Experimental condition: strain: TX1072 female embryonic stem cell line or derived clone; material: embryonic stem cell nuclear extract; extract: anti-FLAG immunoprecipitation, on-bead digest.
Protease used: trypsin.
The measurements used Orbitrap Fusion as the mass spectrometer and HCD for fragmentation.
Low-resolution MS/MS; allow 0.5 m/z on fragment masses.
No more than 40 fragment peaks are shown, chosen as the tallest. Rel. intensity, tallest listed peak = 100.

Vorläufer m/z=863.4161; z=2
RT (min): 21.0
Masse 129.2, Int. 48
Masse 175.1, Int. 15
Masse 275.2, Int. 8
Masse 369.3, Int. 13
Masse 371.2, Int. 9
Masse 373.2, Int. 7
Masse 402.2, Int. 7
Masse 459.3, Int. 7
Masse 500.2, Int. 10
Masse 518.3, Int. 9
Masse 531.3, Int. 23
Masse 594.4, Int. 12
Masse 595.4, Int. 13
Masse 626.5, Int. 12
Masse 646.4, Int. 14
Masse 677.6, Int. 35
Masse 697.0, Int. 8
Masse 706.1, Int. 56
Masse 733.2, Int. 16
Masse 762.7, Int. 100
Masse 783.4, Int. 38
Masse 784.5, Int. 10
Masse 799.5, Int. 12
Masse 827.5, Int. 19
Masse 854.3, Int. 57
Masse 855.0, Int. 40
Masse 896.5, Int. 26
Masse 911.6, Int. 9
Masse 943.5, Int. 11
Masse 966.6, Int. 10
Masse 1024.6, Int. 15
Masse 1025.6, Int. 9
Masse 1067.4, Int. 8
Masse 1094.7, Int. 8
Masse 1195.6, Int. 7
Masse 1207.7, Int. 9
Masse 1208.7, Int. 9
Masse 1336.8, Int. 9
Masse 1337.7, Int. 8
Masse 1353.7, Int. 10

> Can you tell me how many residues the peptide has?
15 amino acid residues.

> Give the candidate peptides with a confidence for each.
SDLGPCEKIHDENLR (0.99)

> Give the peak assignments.
175.1  y(1) or a(2)
373.2  b(4)
402.2  y(3)
531.3  y(4)
646.4  y(5)
677.6  y(11)++
697.0  y(12)-H2O++
706.1  y(12)++
762.7  y(13)++
783.4  y(6)
784.5  y(6) isotope
854.3  parent-H2O++
896.5  y(7)
943.5  b(9)
1024.6  y(8)
1025.6  y(8) isotope
1195.6  b(11)
1353.7  y(11)